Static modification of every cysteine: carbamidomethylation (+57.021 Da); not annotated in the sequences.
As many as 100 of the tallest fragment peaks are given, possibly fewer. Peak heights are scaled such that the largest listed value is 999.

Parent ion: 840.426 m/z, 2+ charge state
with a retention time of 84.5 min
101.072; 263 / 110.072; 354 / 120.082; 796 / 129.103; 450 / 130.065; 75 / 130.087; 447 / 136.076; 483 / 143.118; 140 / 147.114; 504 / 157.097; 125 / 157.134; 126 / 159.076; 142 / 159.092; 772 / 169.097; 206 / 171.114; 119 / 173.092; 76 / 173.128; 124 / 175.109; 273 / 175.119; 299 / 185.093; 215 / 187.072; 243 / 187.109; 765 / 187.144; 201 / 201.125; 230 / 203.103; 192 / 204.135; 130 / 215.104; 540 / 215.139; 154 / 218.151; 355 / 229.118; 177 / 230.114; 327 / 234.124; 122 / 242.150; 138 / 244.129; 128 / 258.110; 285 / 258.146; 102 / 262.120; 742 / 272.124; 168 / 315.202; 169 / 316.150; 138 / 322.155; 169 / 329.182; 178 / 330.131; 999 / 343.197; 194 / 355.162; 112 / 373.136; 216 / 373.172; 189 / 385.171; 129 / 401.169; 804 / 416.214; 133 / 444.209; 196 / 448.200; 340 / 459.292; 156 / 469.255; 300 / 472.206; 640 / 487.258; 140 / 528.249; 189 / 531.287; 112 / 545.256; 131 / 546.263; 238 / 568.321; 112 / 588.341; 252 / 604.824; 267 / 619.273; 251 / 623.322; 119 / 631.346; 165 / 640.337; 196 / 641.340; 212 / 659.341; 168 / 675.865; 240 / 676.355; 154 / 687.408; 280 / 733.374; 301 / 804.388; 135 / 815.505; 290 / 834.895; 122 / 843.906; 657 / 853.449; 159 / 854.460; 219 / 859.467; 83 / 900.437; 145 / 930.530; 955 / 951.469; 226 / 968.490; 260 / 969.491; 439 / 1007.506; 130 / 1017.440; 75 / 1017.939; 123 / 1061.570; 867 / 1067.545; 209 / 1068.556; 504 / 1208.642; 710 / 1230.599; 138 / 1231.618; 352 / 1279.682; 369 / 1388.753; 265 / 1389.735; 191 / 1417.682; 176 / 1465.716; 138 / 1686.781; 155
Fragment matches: y1 +K = 147.114, y2 +A = 218.151, y4 +LQ = 459.292, y5 +E = 588.341, y6 +V = 687.408, y7 +K = 815.505, y8 +N[Deamidated] = 930.530, y9 +M = 1061.570, y9^2 = 531.287, y10 +F = 1208.642, y10^2 = 604.824, y11 +A = 1279.682, y11^2 = 640.337, y12^2 +A = 675.865, y13^2 +D = 733.374, b2 +DV = 215.104, b3 +D = 330.131, b4 +A = 401.169, b5 +A = 472.206, b6 +F = 619.273, y1-H2O = 129.103, y1-NH3 = 130.087, y2-NH3 = 201.125, y3-NH3 = 329.182, a2 = 187.109, a4 = 373.172, a5 = 444.209, internal DA-CO = 159.076, internal DA = 187.072, internal VE = 229.118, internal LQ = 242.150, internal N[Deamidated]K = 244.129, internal DAA = 258.110, internal N[Deamidated]KV = 343.197, imm(Q) = 101.072, imm(F) = 120.082
Best candidate: DVDAAFMN[Deamidated]KVELQAK
Est. probability: 0.99
Modified residues: deamidation on N8; Monoisotopic mass: 1678.8236 Da; Share of listed intensity explained: 50%

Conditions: Biological source: Homo sapiens. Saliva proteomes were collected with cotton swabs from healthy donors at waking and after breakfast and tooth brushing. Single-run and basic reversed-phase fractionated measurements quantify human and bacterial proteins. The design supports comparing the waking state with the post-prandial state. Sample details: material: saliva; clinical group: healthy. Peptides were generated by digestion with trypsin. Note that fragmentation was by HCD.